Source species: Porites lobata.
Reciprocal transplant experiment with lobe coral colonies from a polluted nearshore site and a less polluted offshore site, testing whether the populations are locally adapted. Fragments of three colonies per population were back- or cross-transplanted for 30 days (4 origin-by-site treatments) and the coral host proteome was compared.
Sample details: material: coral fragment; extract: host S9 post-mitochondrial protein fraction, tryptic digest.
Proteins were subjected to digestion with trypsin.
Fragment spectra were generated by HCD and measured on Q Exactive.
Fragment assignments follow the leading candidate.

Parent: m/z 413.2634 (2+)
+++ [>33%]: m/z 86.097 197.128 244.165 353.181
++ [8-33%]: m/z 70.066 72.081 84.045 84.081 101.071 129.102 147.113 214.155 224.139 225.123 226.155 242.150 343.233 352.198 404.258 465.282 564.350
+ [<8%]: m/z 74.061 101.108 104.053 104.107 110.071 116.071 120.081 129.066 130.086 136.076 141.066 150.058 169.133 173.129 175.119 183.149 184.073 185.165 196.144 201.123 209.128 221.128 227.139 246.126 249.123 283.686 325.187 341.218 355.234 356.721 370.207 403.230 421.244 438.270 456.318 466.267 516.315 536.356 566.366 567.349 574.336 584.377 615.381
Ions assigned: y1 +K at 147.113 | y2 +P at 244.165 | y3 +V at 343.233 | y4 +L at 456.318 | y5 +Q at 584.377 | b2 +QL at 242.150 | b3 +Q at 370.207 | y1-H2O at 129.102 | y1-NH3 at 130.086 | y2-H2O at 226.155 | y2-NH3 at 227.139 | y5-NH3 at 567.349 | b2-H2O at 224.139 | b2-NH3 at 225.123 | b3-H2O at 352.198 | b3-NH3 at 353.181 | b4-H2O at 465.282 | b4-NH3 at 466.267 | b5-H2O at 564.350 | a1 at 101.071 | a2 at 214.155 | parent-H2O++ at 404.258 | internal-VP-CO at 169.133 | internal-VP at 197.128 | internal-QLV at 341.218 | internal-LQL at 355.234 | internal-QLVP at 438.270 | imm. P at 70.066 | imm. V at 72.081 | imm. Q-NH3 at 84.045 | imm. K-NH3 at 84.081 | imm. L/I at 86.097 | imm. K at 101.108
Top hit: QLQLVPK
Reliability: 0.99
Alternatives: none close
PTMs: none
Theoretical neutral mass: 824.5120 Da
Explained intensity: 85%
Cleavages seen: 5 of 6
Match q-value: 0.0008
Source protein: BRICHOS domain-containing protein (PLOB_00009899, A0ABN8NF33)
Residues: 102-108
Protein's organism: Porites lobata
Precursor neutral mass: 824.512 Da
Residues whose order the peaks leave open: Q1-L2